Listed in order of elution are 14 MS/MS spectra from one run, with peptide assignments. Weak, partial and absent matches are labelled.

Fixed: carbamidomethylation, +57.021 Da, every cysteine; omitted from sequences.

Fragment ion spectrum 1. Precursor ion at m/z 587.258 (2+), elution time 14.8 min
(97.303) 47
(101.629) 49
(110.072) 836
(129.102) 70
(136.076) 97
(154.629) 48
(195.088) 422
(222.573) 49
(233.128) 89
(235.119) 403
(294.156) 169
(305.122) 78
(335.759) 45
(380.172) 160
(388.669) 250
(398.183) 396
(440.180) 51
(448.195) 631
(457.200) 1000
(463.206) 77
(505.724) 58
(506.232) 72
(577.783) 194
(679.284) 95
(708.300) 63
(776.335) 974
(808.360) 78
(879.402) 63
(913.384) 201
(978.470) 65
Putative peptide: YPHPTDCQR (confidence 90%)
PTMs: only the fixed ones | Share of listed intensity explained: 77% | Protein: Chitin-binding type-2 domain-containing protein (PSYICH_LOCUS1963, A0A9P0G3C1)
Peak assignments: y3 = 463.21; y5 = 679.28; y6 = 776.34; y6^2 = 388.67; y7 = 913.38; y7^2 = 457.20; y8^2 = 505.72; b3 = 398.18; y7-H2O^2 = 448.20; b3-H2O = 380.17; a2 = 233.13; internal-PH = 235.12; Imm-H = 110.07; Imm-Y = 136.08

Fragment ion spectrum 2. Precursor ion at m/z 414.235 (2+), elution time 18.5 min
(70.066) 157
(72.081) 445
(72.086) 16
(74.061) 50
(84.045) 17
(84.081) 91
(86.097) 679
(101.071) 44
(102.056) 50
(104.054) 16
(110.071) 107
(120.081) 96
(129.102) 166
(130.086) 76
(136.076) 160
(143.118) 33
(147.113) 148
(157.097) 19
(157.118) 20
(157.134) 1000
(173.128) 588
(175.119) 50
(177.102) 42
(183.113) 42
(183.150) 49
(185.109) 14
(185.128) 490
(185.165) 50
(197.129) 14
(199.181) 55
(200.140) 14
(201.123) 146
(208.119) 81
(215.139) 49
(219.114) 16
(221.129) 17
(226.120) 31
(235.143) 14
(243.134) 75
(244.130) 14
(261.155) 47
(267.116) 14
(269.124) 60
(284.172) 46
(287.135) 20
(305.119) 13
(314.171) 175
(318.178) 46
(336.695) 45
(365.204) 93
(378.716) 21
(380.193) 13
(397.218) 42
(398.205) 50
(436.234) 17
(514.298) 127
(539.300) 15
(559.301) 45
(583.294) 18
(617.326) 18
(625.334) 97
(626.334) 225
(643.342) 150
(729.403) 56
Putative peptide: ALEVPGNK (confidence 98%)
PTMs: none | Share of listed intensity explained: 65% | Protein: non-specific serine/threonine protein kinase (PSYICH_LOCUS4557, A0A9P0CR31)
Peak assignments: y1 = 147.11; y2 = 261.16; y3 = 318.18; y4^2 = 208.12; y5 = 514.30; y6 = 643.34; y7^2 = 378.72; b2 = 185.13; b3 = 314.17; y1-H2O = 129.10; y1-NH3 = 130.09; y2-NH3 = 244.13; y4-H2O = 397.22; y4-NH3 = 398.21; y6-H2O = 625.33; a2 = 157.13; internal-VP = 197.13; internal-LE-CO = 215.14; internal-LE = 243.13; internal-PGN = 269.12; Imm-P = 70.07; Imm-V = 72.08; Imm-E-H2O = 84.05; Imm-K-NH3 = 84.08; Imm-L/I = 86.10; Imm-E = 102.06

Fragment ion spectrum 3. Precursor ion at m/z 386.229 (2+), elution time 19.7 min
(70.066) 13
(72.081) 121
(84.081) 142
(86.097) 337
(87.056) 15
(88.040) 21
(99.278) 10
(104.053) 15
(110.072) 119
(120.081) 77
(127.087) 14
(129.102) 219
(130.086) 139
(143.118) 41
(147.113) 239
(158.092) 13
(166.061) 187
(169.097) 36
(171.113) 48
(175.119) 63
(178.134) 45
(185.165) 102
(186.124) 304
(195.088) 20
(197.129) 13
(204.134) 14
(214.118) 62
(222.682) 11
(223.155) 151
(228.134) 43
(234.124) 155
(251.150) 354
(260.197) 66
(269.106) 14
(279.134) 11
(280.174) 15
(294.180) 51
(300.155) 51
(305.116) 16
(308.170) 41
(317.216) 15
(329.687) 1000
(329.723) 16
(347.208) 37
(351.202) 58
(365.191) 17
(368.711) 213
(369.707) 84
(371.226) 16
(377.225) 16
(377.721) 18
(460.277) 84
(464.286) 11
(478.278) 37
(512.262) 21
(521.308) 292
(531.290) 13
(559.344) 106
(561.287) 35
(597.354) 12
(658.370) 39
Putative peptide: none found

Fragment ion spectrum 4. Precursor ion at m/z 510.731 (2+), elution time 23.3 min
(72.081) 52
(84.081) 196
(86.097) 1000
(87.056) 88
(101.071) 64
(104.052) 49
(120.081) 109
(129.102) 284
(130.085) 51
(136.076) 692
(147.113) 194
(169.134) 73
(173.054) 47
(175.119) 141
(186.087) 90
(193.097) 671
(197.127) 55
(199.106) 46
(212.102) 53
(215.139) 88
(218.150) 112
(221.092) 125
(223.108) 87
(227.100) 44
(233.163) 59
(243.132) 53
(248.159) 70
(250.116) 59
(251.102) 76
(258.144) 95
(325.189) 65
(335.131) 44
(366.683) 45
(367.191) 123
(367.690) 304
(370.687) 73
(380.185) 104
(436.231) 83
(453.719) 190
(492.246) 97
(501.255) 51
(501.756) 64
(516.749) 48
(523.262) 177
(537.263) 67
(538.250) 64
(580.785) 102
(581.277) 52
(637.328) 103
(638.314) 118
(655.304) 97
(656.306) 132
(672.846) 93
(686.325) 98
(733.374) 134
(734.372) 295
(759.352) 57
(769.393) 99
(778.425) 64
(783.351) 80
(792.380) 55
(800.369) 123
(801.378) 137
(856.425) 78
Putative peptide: GYNYSGGFR (confidence 85%)
PTMs: none | Share of listed intensity explained: 28% | Protein: Uncharacterized protein (PSYICH_LOCUS366, A0A9P0G6K5)
Peak assignments: y1 = 175.12; y4 = 436.23; y5 = 523.26; y6 = 686.33; y7 = 800.37; b2 = 221.09; b3 = 335.13; a2 = 193.10; Imm-N = 87.06; Imm-F = 120.08; Imm-Y = 136.08

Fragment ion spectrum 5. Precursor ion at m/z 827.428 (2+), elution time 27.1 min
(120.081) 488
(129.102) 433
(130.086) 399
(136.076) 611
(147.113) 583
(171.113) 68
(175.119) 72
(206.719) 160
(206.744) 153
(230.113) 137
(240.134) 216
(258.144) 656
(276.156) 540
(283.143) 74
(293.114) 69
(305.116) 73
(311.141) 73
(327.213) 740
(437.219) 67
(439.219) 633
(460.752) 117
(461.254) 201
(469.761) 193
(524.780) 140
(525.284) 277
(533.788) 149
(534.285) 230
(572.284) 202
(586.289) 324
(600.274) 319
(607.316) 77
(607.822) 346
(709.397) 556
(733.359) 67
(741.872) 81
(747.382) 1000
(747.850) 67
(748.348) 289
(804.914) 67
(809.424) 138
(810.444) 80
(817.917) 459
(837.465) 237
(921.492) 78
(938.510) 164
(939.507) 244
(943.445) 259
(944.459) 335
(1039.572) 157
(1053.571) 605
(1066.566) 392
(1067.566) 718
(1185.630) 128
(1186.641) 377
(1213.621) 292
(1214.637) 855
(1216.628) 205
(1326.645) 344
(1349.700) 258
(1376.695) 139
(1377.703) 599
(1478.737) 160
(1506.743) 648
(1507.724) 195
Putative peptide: no peptide assigned
Several fragments fit a peptide of similar m/z: AVRPIGDGATQFYEK, 2+, precursor 826.43. Ions: y1 = 147.11; b2 = 171.11; y2 = 276.16; b3 = 327.21; y3 = 439.22; y4 = 586.29; b7 = 709.40; b10 = 938.51; b11 = 1066.57; b13 = 1376.70

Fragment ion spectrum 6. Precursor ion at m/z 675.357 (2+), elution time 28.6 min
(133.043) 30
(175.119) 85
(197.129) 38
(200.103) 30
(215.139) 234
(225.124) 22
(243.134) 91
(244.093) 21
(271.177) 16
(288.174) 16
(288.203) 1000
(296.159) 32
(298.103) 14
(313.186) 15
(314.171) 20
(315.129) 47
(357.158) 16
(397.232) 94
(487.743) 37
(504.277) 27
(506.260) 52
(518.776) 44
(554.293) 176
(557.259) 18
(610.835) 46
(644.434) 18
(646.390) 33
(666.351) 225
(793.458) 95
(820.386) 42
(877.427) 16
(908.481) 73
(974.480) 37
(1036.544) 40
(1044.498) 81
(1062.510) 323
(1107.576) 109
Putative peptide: no reliable match

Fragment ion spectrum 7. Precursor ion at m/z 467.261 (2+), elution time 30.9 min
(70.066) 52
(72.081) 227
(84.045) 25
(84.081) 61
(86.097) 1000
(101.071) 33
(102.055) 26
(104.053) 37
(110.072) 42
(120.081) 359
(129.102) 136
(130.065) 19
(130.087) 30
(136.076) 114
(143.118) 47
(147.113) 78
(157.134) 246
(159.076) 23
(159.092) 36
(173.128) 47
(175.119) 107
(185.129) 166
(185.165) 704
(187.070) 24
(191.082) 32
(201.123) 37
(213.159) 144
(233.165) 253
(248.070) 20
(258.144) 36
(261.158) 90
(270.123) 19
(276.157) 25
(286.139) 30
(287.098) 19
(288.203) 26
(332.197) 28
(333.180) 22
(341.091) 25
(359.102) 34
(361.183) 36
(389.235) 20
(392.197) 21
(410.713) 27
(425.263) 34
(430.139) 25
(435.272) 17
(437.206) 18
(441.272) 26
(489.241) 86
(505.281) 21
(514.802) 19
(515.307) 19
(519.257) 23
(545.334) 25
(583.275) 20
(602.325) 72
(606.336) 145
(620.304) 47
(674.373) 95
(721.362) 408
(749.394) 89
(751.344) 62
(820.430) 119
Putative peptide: LVDGNFIR (confidence 85%)
PTMs: none | Share of listed intensity explained: 61% | Protein: Phospholipid/glycerol acyltransferase domain-containing protein (PSYICH_LOCUS1388, A0A9P0CIE2)
Peak assignments: y1 = 175.12; y2 = 288.20; y3 = 435.27; y5 = 606.34; y6 = 721.36; y6^2 = 361.18; y7 = 820.43; b2 = 213.16; a2 = 185.17; internal-FI-CO = 233.17; internal-FI = 261.16; internal-DGN = 287.10; Imm-V = 72.08; Imm-L/I = 86.10; Imm-F = 120.08

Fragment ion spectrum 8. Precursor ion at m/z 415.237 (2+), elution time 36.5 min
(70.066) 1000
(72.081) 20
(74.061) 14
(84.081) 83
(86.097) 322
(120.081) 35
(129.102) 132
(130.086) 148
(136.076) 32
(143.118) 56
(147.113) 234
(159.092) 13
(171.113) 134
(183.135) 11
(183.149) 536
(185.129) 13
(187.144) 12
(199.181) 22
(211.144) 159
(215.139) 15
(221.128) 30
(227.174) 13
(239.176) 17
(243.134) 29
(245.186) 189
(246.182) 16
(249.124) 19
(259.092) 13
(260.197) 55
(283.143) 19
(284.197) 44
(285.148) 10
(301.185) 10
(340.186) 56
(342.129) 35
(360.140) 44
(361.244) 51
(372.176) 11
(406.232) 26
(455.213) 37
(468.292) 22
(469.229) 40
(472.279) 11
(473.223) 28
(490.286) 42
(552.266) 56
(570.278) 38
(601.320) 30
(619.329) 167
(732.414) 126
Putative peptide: unidentified

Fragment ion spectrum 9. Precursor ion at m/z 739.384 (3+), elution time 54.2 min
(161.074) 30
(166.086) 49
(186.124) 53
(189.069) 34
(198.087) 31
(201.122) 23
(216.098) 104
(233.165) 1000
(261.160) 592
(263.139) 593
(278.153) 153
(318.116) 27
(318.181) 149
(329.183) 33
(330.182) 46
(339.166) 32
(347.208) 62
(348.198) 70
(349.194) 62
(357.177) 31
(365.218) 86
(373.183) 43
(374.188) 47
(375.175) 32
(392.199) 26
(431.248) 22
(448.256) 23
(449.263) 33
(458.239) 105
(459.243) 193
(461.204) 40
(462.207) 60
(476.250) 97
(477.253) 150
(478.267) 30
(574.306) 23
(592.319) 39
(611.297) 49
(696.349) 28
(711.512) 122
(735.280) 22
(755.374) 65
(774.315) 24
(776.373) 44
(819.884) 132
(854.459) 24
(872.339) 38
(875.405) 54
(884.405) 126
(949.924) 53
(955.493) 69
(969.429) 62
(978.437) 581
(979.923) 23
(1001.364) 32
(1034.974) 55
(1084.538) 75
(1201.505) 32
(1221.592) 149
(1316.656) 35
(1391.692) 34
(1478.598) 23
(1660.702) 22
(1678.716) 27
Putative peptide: unassigned

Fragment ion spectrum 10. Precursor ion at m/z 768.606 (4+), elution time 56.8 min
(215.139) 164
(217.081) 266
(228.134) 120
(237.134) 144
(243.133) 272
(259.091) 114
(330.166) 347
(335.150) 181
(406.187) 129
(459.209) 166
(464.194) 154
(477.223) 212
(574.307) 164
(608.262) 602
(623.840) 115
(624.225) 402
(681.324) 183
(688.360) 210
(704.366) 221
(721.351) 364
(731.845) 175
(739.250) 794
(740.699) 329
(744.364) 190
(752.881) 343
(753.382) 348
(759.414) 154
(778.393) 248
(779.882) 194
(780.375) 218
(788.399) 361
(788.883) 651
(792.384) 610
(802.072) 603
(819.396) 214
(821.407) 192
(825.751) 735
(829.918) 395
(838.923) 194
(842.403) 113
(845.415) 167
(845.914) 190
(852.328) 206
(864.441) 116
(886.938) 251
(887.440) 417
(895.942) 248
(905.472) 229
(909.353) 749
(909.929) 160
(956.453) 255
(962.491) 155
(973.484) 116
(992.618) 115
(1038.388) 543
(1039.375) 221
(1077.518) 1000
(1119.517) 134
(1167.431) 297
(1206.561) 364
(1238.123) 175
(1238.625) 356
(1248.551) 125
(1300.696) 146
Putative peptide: unknown
Several fragments fit a peptide of similar m/z: QFVHIASHNIVEEATNLEEGLDCECR, 4+, precursor 768.35. Ions: y2 = 335.15; y3 = 464.19; y4 = 624.23; y5 = 739.25; y6 = 852.33; y7 = 909.35

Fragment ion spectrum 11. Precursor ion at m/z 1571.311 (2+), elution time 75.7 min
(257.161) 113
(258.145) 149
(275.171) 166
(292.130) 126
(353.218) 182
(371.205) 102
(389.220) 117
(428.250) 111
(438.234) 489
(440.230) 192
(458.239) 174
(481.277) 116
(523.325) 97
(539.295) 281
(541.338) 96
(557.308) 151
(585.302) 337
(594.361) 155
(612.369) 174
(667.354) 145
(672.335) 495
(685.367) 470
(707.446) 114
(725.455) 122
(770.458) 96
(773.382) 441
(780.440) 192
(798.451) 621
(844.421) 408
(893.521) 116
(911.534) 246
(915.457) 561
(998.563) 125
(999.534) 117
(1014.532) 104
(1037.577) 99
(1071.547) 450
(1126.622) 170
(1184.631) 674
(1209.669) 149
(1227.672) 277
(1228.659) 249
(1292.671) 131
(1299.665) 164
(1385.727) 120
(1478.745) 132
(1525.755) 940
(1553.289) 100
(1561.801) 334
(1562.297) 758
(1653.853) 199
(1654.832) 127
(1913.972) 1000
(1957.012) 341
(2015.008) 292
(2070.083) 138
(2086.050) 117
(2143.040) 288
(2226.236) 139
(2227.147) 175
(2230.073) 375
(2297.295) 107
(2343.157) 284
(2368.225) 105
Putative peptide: no peptide assigned

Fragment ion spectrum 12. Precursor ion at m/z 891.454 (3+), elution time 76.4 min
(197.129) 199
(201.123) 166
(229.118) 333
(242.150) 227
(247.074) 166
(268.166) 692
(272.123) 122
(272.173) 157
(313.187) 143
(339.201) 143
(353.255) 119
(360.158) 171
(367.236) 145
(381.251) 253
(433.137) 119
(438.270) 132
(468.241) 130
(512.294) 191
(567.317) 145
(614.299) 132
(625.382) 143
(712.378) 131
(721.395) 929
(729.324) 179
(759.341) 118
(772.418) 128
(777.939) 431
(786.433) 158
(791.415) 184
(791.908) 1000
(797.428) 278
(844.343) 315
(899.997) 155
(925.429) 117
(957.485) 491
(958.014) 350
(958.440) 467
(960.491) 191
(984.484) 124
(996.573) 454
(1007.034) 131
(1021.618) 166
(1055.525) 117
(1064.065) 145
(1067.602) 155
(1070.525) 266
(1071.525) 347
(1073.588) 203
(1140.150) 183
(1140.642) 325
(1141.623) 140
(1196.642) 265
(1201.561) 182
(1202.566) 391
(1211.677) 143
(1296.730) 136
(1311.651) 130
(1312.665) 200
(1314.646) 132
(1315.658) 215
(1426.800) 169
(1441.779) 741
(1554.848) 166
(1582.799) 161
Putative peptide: IDMDANVDMILPGEHGTVYVTLLR (confidence 90%)
PTMs: none | Share of listed intensity explained: 34% | Protein: Elongation factor Tu, mitochondrial (PSYICH_LOCUS14047, A0A9P0D4M1)
Peak assignments: y9 = 1021.62; y13 = 1441.78; y13^2 = 721.40; y14 = 1554.85; y14^2 = 777.94; y16^2 = 900.00; y18^2 = 1007.03; y19^2 = 1064.07; b2 = 229.12; b3 = 360.16; b7 = 759.34; y10-H2O = 1140.64; y10-NH3 = 1141.62; y13-H2O^2 = 712.38; a2 = 201.12; internal-LPG = 268.17; internal-ILPG = 381.25; internal-DMDA = 433.14
Probably mixed in: VVPGLLMLLDDNNNPR, 2+, precursor 890.48. Ions: y2 = 272.17; y5 = 614.30; y6 = 729.32; y9 = 1070.53; y10 = 1201.56; y11 = 1314.65

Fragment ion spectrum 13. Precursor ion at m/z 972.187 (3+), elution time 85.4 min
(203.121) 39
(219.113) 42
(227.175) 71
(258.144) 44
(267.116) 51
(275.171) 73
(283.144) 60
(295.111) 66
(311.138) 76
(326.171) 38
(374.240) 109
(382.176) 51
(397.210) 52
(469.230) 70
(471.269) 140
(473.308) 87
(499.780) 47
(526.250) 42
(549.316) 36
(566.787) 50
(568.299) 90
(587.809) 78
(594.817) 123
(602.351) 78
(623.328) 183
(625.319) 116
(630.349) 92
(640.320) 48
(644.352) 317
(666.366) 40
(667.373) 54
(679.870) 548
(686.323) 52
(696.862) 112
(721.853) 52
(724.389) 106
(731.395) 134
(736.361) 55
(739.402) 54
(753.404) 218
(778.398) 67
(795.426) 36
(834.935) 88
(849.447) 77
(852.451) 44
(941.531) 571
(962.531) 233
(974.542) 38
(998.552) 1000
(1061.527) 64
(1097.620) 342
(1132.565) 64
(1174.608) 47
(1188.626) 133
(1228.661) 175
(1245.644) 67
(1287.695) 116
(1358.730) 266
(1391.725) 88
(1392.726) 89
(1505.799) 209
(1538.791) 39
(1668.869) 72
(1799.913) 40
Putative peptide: unassigned

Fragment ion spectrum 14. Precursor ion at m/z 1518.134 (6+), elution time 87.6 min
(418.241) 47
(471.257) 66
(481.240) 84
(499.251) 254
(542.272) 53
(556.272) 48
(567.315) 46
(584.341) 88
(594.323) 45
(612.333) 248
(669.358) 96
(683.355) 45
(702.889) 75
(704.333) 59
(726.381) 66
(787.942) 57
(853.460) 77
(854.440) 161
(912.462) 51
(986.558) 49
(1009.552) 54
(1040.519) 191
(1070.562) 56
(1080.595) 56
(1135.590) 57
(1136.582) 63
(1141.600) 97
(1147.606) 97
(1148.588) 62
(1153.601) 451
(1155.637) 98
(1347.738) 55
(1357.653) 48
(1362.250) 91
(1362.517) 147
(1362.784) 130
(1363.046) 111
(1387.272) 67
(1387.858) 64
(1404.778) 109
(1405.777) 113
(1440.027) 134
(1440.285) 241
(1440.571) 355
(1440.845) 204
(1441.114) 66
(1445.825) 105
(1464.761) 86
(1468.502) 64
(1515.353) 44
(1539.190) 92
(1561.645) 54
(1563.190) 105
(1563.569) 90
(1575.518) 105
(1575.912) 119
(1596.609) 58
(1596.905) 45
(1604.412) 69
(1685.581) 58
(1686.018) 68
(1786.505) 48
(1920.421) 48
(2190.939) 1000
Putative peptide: unknown

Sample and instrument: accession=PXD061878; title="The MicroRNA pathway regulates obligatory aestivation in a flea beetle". The sample comes from Psylliodes chrysocephalus. The sample: material: whole body, adult females (pool of 4). Digest: trypsin. Setup: Q Exactive, HCD.